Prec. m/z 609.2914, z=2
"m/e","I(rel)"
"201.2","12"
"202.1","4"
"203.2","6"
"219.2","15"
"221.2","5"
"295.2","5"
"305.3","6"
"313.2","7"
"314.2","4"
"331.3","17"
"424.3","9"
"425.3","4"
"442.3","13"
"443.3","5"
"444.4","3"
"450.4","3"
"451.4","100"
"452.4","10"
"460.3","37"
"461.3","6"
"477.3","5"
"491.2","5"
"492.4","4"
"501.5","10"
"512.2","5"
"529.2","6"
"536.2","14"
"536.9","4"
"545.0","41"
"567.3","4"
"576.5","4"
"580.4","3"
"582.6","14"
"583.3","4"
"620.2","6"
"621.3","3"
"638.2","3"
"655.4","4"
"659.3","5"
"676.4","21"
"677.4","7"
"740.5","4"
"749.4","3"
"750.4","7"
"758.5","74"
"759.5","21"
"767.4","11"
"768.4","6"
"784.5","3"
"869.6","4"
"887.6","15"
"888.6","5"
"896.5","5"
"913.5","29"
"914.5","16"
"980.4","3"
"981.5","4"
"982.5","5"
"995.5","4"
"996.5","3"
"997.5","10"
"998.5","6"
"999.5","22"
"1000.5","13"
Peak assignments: y1 451.4, y3 758.5, y4 887.6, y5²⁺ 501.5, y6²⁺ 545.0, b3 331.3, b4 460.3, b5 620.2, b6 767.4, y2-H2O 580.4, y3-H2O 740.5, y4-H2O 869.6, b3-H2O 313.2, b4-H2O 442.3, b6-H2O 749.4, b6-NH3 750.4, y1 13C 452.4, b4 13C 461.3, b5 13C 621.3, y3 13C 759.5, b6 13C 768.4, y4 13C 888.6
Likeliest peptide: (+42.01)-SSNEC(+57.02)FK(+304.21), confident
Chemical formula: C44[13C]7H80N13[15N]O18S | Calculated mass: 1216.5701 Da | Error: -1.5 ppm | Intensity explained: 56% | Measured neutral mass: 1216.568 Da

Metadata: Derived from Rattus rattus. The sample: material: INS-1E insulinoma cells; strain: INS-1E. Protease for the digest: trypsin. Acquired on LTQ Orbitrap Velos with CID. MS2 resolution: low (0.5 m/z tolerance).